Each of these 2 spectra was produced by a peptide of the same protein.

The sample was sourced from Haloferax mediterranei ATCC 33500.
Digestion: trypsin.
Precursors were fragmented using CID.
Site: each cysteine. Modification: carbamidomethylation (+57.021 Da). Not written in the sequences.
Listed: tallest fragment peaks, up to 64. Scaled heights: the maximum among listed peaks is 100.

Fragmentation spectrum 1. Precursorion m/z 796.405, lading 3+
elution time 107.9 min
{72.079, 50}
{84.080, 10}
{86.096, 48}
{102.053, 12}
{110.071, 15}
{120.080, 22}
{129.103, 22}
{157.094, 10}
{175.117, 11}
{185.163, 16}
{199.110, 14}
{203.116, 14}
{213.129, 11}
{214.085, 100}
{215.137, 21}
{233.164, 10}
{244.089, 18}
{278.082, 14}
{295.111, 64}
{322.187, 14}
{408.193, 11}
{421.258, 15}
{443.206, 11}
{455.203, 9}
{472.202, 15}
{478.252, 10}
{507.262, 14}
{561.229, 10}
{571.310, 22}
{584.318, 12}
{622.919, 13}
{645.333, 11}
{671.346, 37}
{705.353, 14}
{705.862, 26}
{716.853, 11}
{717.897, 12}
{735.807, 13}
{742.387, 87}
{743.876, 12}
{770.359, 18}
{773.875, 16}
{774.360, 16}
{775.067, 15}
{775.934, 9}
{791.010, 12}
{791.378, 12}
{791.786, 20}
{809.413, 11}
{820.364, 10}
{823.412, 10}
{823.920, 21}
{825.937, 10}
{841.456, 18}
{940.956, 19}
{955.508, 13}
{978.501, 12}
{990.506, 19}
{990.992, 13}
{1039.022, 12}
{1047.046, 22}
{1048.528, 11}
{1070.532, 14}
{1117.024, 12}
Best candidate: FM(ox)LVDDKLPELDNVASYVFR (prob. 99%)
Fragment annotation: 175.117 y1, 322.187 y2, 421.258 y3, 584.318 y4, 671.346 y5, 742.387 y6, 841.456 y7, 955.508 y8, 478.252 y8(2+), 1070.532 y9, 705.353 y12(2+), 825.937 y14(2+), 990.506 y17(2+), 1047.046 y18(2+), 295.111 b2, 408.193 b3, 507.262 b4, 978.501 b8, 716.853 b12(2+), 773.875 b13(2+), 823.412 b14(2+), 775.067 precursor-CH4SO(3+), 472.202 internal-ELDN, 72.079 Imm-V, 84.080 Imm-K-NH3, 86.096 Imm-L/I, 120.080 Imm-F

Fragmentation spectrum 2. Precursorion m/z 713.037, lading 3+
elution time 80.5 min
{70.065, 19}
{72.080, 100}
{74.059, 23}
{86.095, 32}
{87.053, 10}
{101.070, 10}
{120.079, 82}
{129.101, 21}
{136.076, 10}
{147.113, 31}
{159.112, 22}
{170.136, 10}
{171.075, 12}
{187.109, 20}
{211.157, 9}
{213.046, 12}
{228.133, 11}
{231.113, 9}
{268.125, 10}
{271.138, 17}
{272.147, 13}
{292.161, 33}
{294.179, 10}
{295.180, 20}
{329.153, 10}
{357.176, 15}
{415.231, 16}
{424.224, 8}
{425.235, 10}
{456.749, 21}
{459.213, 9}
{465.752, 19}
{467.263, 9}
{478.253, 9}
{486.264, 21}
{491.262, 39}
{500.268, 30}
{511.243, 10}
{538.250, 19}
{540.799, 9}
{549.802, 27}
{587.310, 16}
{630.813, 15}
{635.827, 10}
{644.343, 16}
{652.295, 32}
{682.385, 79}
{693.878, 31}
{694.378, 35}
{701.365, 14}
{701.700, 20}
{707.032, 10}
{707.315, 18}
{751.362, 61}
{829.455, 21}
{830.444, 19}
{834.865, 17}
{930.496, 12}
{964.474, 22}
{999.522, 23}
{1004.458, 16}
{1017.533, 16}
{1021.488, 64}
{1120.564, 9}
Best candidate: RVETPVFTSVGNVVNDEFK (prob. 99%)
Fragment annotation: 147.113 y1, 74.059 y1(2+), 294.179 y2, 538.250 y4, 652.295 y5, 751.362 y6, 964.474 y8, 1021.488 y9, 511.243 y9(2+), 1120.564 y10, 486.264 b4, 292.161 b5(2+), 682.385 b6, 829.455 b7, 415.231 b7(2+), 930.496 b8, 465.752 b8(2+), 1017.533 b9, 587.310 b11(2+), 644.343 b12(2+), 693.878 b13(2+), 129.101 y1-H2O, 1004.458 y9-NH3, 120.079 b2-NH3(2+), 456.749 b8-H2O(2+), 999.522 b9-H2O, 500.268 b9-H2O(2+), 549.802 b10-H2O(2+), 635.827 b12-NH3(2+), 707.032 precursor-H2O(3+), 159.112 internal-SV-CO, 187.109 internal-SV, 271.138 internal-VGN, 70.065 Imm-P, 72.080 Imm-V, 694.378 b13(2+) iso1

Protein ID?
ABC transporter (HFX_1477, I3R4M5).

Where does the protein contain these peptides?
FMLVDDKLPELDNVASYVFR (143-162), RVETPVFTSVGNVVNDEFK (303-321).

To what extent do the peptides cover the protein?
The sequence coverage is 39 of 374 residues, equal to 10%.